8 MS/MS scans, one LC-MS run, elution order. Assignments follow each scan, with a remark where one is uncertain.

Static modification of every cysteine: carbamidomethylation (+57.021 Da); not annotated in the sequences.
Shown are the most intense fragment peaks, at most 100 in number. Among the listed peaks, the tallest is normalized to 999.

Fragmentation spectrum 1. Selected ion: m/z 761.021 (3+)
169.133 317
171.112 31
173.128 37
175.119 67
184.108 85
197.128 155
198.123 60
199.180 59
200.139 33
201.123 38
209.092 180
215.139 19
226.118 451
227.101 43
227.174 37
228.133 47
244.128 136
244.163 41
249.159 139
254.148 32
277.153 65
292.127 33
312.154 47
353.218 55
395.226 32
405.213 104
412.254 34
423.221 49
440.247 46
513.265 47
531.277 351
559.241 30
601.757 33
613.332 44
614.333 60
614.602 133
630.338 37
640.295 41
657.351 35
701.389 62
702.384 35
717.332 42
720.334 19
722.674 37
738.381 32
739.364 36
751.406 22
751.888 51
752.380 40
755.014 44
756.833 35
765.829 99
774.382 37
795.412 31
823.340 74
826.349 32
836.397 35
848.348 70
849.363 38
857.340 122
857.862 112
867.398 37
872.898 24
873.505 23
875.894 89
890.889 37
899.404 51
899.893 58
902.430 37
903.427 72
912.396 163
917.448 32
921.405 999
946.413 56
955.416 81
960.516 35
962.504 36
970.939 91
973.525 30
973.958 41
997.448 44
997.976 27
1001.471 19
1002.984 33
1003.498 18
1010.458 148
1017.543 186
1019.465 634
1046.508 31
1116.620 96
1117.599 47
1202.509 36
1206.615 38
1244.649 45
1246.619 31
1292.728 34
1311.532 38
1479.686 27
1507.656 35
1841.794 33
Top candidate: DKPVPVDVNDFCGVAVPGTEK with a calcium ion in place of two protons (+37.947 Da); the site is not settled
Match confidence: 40%
Not ruled out: none
Identified fragments: 921.41 -> y17++, 1019.47 -> y19++, 226.12 -> b2-H2O+, 531.28 -> y5+, 169.13 -> PV-CO internal, 912.40 -> y17-H2O++, 197.13 -> PV internal, 1010.46 -> y19-H2O++, 244.13 -> b2+, 765.83 -> y14++, 970.94 -> y18++, 875.89 -> b16++, 823.34 -> y15++, 701.39 -> y7+, 423.22 -> b4-NH3+, 312.15 -> PVD internal, 513.27 -> y5-H2O+, 228.13 -> GVA internal, 440.25 -> b4+, 755.01 -> p-H2O+++, 227.10 -> b2-NH3+, 630.34 -> y6+, 722.67 -> y20+++, 756.83 -> y14-H2O++, 412.25 -> a4+, 1841.79 -> y17+, 254.15 -> VPG internal, 826.35 -> b15++, 171.11 -> VA internal, 559.24 -> b10++, 751.41 -> b7+

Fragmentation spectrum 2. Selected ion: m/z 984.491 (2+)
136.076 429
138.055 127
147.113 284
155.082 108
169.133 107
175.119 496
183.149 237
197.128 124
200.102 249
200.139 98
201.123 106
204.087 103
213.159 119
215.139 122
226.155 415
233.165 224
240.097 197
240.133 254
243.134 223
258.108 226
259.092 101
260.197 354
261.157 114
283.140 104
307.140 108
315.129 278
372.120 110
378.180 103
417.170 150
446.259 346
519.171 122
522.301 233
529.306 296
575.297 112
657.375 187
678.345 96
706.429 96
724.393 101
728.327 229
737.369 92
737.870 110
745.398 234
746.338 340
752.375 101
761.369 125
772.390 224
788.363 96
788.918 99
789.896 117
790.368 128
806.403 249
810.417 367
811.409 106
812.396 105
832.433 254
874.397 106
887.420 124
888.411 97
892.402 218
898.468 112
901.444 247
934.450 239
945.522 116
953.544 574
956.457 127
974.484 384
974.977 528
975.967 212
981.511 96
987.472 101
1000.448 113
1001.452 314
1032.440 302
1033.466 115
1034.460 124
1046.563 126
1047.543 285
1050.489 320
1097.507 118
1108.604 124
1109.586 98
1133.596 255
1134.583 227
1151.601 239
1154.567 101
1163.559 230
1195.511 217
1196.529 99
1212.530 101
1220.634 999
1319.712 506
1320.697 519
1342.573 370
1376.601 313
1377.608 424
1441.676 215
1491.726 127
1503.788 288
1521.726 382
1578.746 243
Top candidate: EMEEKVSSTLSGLEGELK via the M+2 peak
Match confidence: 99%
Not ruled out: none
Identified fragments: 1220.63 -> y12+, 974.98 -> p-NH3++, 1319.71 -> y13+, 974.48 -> p-H2O++, 260.20 -> y2+, 446.26 -> y4+, 746.34 -> b6+, 147.11 -> y1+, 1133.60 -> y11+, 832.43 -> y8+, 901.44 -> b17-H2O++, 745.40 -> y7+, 728.33 -> b6-H2O+, 1046.56 -> y10+, 519.17 -> b4+, 945.52 -> y9+, 575.30 -> y5+, 372.12 -> b3-H2O+, 724.39 -> y14++, 788.92 -> y15++

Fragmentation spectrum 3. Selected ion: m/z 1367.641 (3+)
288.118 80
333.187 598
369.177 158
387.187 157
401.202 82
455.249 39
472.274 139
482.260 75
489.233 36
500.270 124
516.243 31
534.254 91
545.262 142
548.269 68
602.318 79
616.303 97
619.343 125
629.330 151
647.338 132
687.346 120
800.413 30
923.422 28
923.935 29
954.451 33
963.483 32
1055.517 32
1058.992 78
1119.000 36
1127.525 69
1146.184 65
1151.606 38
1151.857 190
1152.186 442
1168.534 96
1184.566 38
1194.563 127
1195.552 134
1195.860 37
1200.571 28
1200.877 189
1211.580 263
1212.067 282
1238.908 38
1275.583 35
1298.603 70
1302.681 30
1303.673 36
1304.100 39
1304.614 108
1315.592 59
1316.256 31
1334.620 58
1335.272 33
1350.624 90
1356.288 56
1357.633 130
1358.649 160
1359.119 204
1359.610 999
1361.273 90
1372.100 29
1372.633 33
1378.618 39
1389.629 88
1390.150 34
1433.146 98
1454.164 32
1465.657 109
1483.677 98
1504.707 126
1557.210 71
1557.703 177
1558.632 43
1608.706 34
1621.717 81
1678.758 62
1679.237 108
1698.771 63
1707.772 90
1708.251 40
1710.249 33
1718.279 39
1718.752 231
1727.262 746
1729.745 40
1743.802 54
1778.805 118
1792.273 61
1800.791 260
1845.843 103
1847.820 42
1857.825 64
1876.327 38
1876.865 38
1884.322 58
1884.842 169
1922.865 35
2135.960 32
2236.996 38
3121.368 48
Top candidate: VGTEIFPNEFTSGNGQPAHRDFGHFYGSSYIAAPDGTR via the M+1 peak
Match confidence: 95%
Not ruled out: none
Identified fragments: 1727.26 -> y32++, 333.19 -> y3+, 1211.58 -> y22++, 1800.79 -> y33++, 1718.75 -> y32-NH3++, 1557.70 -> y29++ 13C, 369.18 -> b4-H2O+, 387.19 -> b4+, 629.33 -> b6-H2O+, 545.26 -> y5+, 472.27 -> a5+, 647.34 -> b6+, 1357.63 -> y13+, 1194.56 -> y12+, 1504.71 -> y14+, 619.34 -> a6+, 500.27 -> b5+, 687.35 -> y7+, 1304.61 -> b12-H2O+, 1845.84 -> y17+, 1483.68 -> y28++, 1433.15 -> y27++, 616.30 -> y6+, 1361.27 -> p-H2O+++, 1389.63 -> y26++, 401.20 -> GTEI internal, 1621.72 -> y30++, 288.12 -> GTE internal, 1058.99 -> y19++, 482.26 -> b5-H2O+, 1557.21 -> y29++, 1298.60 -> b24++, 1127.53 -> y20++, 1698.77 -> y16+, 1678.76 -> b16+, 1792.27 -> y33-NH3++, 1884.32 -> b35++, 1718.28 -> y32-H2O++, 1304.10 -> y24++, 2237.00 -> b21-H2O+, 1119.00 -> b21-H2O++, 1275.58 -> y23++, 963.48 -> y9+, 800.41 -> y8+, 1372.10 -> b25++, 923.42 -> y17++

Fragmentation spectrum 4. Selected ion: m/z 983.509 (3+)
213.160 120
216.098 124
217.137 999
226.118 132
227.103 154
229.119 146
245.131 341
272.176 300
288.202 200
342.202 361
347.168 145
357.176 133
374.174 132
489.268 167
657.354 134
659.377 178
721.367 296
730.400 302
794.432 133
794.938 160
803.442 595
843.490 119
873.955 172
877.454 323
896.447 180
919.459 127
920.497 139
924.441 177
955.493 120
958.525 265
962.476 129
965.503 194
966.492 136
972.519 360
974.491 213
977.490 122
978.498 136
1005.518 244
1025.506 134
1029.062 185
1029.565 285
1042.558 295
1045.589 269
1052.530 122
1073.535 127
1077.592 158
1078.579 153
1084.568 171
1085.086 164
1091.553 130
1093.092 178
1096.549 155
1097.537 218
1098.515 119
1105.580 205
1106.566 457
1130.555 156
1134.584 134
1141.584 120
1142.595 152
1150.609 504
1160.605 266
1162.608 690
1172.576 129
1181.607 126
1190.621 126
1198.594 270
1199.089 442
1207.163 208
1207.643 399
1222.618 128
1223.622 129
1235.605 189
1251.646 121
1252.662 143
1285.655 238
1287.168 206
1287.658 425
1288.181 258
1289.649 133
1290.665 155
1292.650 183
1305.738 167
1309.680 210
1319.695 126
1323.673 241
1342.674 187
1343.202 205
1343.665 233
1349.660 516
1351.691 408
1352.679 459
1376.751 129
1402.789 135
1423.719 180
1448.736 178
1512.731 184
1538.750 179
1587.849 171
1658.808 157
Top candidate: MIECLDQIENIWLKDNKPFLVGDR via the M+2 peak
Match confidence: 99%
Not ruled out: none
Identified fragments: 217.14 -> a2+, 803.44 -> y7+, 1150.61 -> y19++, 1351.69 -> y22++, 972.52 -> y16++, 245.13 -> b2+, 1029.57 -> y17++ 13C, 1045.59 -> y9+, 1160.61 -> y10+, 1207.16 -> y20++, 1287.17 -> y21++, 1342.67 -> y22-H2O++, 1029.06 -> y17++, 1093.09 -> y18++, 1084.57 -> y18-NH3++, 1587.85 -> y13+, 794.94 -> y13++ 13C, 1658.81 -> b13+, 1142.60 -> y10-H2O+, 347.17 -> y3+, 794.43 -> y13++, 357.18 -> LDQ internal, 374.17 -> b3+, 1141.58 -> y19-H2O++

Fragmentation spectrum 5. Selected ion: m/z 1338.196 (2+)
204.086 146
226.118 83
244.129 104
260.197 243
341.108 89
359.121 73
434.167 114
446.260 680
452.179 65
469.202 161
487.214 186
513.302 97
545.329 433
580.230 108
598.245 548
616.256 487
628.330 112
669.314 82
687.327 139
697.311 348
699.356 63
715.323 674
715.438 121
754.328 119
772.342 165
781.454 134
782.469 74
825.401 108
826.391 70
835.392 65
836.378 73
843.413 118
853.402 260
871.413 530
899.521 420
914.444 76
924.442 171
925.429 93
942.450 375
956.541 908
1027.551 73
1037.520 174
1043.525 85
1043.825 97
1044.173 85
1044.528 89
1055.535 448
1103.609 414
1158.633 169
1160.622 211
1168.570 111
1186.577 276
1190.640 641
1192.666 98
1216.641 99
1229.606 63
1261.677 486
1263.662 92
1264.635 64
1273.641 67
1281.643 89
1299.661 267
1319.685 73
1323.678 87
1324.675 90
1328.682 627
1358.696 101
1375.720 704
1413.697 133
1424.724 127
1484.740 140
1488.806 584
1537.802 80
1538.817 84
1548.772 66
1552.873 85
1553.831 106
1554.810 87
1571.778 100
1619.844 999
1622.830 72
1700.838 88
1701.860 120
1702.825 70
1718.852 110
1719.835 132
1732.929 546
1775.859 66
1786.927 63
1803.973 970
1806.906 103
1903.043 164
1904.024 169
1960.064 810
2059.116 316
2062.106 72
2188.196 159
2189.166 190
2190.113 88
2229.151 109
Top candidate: ENDKEVGVAIMLNASFGPSGIVGELK via the M+1 peak
Match confidence: 99%
Not ruled out: none
Identified fragments: 1619.84 -> y16+, 1803.97 -> y18+, 956.54 -> y10+, 1960.06 -> y20+, 1375.72 -> y14+, 446.26 -> y4+, 715.32 -> b6+, 1190.64 -> y12+, 1328.68 -> p-H2O++, 1488.81 -> y15+, 598.25 -> b5-H2O+, 1732.93 -> y17+, 871.41 -> b8+, 616.26 -> b5+, 1261.68 -> y13+, 1055.54 -> b10+, 545.33 -> y5+, 899.52 -> y9+, 1103.61 -> y11+, 942.45 -> b9+, 697.31 -> b6-H2O+, 2059.12 -> y21+, 1186.58 -> b11+, 1299.66 -> b12+, 853.40 -> b8-H2O+, 260.20 -> y2+, 487.21 -> b4+, 1037.52 -> b10-H2O+, 924.44 -> b9-H2O+, 1158.63 -> y23++, 772.34 -> b7+, 1903.04 -> y19+, 469.20 -> b4-H2O+, 1484.74 -> b14+, 687.33 -> a6+, 1413.70 -> b13+, 715.44 -> y7+, 754.33 -> b7-H2O+, 1168.57 -> b11-H2O+, 1718.85 -> b16+, 244.13 -> DK internal, 1358.70 -> y14-NH3+, 1571.78 -> b15+, 925.43 -> b9-NH3+, 341.11 -> b3-H2O+, 1281.64 -> b12-H2O+, 1700.84 -> b16-H2O+, 359.12 -> b3+, 1775.86 -> b17+, 1264.64 -> b25++, 1786.93 -> y18-NH3+

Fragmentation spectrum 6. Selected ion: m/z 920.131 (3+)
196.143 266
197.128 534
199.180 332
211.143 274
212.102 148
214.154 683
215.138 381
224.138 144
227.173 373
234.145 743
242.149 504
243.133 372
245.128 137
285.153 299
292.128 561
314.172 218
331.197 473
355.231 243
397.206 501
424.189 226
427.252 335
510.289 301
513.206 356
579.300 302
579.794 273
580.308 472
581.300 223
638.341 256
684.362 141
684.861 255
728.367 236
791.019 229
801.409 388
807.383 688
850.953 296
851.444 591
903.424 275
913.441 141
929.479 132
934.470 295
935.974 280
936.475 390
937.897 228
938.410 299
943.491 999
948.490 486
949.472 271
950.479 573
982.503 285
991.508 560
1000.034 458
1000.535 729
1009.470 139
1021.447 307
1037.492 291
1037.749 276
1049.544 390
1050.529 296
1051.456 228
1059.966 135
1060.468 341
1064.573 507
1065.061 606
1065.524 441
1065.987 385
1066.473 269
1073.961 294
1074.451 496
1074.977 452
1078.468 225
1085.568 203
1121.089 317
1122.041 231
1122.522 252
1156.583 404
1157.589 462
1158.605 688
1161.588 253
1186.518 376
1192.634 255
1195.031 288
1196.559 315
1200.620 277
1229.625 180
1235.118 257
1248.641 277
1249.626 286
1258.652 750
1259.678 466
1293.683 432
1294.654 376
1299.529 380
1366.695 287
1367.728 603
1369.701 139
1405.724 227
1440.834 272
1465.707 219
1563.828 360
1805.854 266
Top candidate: NPDGVDIKIPGWGDPFVVEYLDPSK via the M+1 peak
Match confidence: 80%
Not ruled out: none
Identified fragments: 234.15 -> y2+, 950.48 -> y8+, 331.20 -> y3+, 1293.68 -> y11+, 1156.58 -> b21++, 1049.54 -> b10+, 903.42 -> y16++, 1805.85 -> y16+, 638.34 -> y11-H2O++, 1465.71 -> y13+, 314.17 -> y3-NH3+, 212.10 -> b2+

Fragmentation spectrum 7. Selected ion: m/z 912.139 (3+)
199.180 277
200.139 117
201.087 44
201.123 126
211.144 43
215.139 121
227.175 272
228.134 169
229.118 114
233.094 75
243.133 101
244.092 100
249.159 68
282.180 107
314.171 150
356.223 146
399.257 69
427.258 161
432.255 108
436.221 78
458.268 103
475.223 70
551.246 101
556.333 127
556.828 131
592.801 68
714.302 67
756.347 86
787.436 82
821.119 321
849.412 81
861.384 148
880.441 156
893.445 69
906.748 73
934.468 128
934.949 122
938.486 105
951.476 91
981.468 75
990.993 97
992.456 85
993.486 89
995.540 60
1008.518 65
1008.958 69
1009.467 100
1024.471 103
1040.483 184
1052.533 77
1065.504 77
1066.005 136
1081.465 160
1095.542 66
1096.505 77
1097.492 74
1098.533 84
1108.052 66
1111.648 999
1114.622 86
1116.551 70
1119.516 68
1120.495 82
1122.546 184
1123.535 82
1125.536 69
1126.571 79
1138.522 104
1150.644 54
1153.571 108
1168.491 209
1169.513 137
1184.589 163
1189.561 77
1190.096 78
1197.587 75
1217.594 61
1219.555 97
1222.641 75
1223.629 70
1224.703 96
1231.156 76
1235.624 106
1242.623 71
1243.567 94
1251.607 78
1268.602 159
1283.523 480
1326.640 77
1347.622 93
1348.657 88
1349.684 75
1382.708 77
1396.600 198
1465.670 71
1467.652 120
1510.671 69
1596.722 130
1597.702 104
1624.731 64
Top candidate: NLQQDETSPLAQYIPALQDVTLVR + a sodium ion in place of a proton (+21.982 Da) (site open)
Match confidence: 30%
Not ruled out: none
Identified fragments: 1111.65 -> y10+, 228.13 -> b2+, 556.33 -> y10++, 200.14 -> a2+, 1219.56 -> b11+, 1347.62 -> b12+, 1190.10 -> y21++, 1510.67 -> b13+

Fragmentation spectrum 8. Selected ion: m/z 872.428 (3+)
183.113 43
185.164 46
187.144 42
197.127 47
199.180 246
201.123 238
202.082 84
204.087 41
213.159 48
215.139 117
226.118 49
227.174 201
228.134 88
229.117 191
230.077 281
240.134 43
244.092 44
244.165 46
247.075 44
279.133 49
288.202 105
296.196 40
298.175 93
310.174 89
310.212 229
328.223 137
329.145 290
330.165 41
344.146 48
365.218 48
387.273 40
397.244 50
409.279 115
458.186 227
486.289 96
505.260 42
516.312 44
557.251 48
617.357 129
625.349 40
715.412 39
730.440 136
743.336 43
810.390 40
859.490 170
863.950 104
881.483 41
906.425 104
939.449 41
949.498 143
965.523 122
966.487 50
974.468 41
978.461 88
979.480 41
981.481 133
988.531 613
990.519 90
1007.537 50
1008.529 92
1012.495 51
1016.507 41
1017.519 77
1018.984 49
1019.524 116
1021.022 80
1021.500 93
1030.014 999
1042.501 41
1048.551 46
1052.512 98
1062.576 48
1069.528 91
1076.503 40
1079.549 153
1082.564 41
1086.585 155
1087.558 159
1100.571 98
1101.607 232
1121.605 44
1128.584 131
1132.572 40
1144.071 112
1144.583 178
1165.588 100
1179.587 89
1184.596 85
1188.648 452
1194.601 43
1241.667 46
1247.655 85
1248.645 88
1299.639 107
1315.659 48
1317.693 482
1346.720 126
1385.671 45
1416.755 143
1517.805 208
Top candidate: no confident match

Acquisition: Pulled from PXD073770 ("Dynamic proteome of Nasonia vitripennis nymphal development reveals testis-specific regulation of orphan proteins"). Species sampled: Nasonia vitripennis. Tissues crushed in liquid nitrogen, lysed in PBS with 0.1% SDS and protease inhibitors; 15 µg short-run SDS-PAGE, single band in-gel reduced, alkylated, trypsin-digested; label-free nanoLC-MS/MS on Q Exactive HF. The proteins had been digested by trypsin. Acquisition was done on Q Exactive HF.